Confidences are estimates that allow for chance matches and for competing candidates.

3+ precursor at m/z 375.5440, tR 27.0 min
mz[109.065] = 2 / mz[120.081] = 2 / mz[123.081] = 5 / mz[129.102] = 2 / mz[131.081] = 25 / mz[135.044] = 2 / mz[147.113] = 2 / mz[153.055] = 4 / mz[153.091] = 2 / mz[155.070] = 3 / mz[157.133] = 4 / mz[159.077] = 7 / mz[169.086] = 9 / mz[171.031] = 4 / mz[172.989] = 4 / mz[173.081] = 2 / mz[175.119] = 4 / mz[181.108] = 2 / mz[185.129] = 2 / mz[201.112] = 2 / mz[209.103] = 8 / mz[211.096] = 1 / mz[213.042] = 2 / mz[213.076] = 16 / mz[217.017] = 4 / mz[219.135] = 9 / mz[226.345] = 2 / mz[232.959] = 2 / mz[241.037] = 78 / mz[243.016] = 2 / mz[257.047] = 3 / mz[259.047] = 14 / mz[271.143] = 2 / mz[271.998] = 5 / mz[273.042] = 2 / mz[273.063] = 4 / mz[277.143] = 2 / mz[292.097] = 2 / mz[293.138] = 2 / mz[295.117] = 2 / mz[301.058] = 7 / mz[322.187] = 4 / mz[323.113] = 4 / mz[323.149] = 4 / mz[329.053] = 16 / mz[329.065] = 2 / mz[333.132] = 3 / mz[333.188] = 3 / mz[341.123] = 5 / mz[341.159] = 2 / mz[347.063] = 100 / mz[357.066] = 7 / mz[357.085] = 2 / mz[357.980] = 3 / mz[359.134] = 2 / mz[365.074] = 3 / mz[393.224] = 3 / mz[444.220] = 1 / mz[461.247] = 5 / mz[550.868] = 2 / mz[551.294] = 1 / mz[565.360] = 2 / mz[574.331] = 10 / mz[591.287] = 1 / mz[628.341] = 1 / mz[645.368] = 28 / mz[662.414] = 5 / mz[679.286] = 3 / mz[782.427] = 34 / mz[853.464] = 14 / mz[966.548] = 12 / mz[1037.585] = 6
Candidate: SALAHALQSAR
Reliability: very high, 99%
Modifications: none
Formula: C47H81N17O15
Calculated mass: 1123.6098 Da
Error: +0.3 ppm
Explained intensity: 29%
Bond coverage: 9 of 10
Order not shown by the fragments: S9-A10
Fragment annotation: 782.43 is y7, 645.37 is y6, 131.08 is a2, 853.46 is y8, 966.55 is y9, 574.33 is y5, 159.08 is b2, 1037.59 is y10, 461.25 is y4, 322.19 is int(LAH), 175.12 is y1, 333.19 is y3, 393.22 is int(ALAH), 628.34 is y6-NH3, 551.29 is b6, 444.22 is y4-NH3

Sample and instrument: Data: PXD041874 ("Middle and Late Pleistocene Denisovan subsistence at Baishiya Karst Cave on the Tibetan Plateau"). The protein sample was treated with trypsin for digestion. Data were collected on Orbitrap Exploris 480.